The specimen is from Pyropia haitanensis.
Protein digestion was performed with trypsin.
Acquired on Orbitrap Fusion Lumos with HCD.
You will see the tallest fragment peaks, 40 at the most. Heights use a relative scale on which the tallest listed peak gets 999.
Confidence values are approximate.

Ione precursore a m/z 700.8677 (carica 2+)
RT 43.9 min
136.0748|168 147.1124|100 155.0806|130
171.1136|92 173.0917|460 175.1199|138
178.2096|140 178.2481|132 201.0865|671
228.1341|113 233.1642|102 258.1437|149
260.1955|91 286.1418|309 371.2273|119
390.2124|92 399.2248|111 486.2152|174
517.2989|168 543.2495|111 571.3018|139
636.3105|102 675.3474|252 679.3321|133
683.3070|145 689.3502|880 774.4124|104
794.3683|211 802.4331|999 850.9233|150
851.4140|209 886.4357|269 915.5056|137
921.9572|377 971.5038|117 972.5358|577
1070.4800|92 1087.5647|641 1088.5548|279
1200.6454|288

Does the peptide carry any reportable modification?
No, there is none to report.

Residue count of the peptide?
Peptide length = 13 residues.

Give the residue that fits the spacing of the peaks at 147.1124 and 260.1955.
The peaks are 113.0831 apart, matching leucine or isoleucine (L/I) with residue mass 113.0841.

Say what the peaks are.
147.1124 y1+, 260.1955 y2+, 517.2989 y4+, 689.3502 y6+, 802.4331 y7+, 915.5056 y8+, 972.5358 y9+, 1087.5647 y10+, 1200.6454 y11+, 201.0865 b2+, 486.2152 b5+, 371.2273 y3-NH3+, 173.0917 a2+, 171.1136 internal GL, 286.1418 internal LDG, 399.2248 internal LDGL

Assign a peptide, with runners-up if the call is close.
AELDGLLGDEQLK
P(correct): 0.99

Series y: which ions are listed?
y1, y2, y4, y6, y7, y8, y9, y10 and y11.

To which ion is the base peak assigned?
Ion y7+ is the peak at m/z 802.4331: the last 7 residues (LGDEQLK), charge 1+.

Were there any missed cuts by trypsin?
No, none.

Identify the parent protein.
Uncharacterized protein (I4F81_003449, A0ACC3BTD1, Pyropia yezoensis), residues 106 to 118.